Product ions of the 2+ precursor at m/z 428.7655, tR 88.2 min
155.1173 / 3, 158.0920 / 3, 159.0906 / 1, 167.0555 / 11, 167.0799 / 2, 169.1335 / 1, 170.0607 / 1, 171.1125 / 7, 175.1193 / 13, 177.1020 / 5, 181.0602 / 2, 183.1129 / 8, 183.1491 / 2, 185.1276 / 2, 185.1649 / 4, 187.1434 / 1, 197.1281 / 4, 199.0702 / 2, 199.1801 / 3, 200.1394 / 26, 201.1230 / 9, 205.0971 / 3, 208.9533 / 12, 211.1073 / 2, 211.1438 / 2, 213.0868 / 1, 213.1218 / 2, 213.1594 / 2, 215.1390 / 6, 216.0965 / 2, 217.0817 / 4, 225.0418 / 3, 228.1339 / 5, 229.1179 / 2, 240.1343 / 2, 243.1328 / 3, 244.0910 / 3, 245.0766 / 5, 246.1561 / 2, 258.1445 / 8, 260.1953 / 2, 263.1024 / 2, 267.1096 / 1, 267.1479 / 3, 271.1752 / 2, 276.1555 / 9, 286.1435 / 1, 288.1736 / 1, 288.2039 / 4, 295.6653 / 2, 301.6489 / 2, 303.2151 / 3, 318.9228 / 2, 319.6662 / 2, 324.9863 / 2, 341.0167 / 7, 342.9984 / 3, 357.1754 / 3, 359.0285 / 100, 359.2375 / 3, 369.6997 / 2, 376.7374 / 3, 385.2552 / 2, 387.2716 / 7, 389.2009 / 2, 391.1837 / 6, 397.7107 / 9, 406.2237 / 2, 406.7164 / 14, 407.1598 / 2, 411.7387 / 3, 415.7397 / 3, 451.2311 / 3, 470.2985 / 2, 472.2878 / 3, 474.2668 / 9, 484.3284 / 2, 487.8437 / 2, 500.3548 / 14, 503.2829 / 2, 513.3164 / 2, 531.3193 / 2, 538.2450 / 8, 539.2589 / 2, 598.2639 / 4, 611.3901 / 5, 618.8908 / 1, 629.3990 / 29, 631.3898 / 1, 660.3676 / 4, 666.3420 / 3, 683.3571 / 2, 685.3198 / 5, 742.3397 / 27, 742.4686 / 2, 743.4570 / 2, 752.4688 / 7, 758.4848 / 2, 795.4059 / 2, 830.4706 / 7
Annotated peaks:
175.1193 → y1
288.2039 → y2
387.2716 → y3
500.3548 → y4
629.3990 → y5
228.1339 → b2
357.1754 → b3
158.0920 → y1-NH3
271.1752 → y2-NH3
611.3901 → y5-H2O
211.1073 → b2-NH3
200.1394 → a2
First choice: NLELVIR
Est. probability: 99%
Modifications: none; Error: -1.6 ppm; Intensity explained: 21%; Bond coverage: 5 of 6; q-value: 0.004; Source protein: RCK C-terminal domain-containing protein (aq_414, O66730); Residues: 374-380; Species: Aquifex aeolicus; Stretches of unproven order: N1-L2

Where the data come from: Organism of origin: Aquifex aeolicus. Experimental condition: strain: VF5; material: cells; medium: SME mineral medium with thiosulfate under H2/CO2; time: late exponential phase; extract: total protein extract (5% SDS), S-Trap digestion. Digestion was done with trypsin. Instrument used: Q Exactive. Fragmentation used: HCD.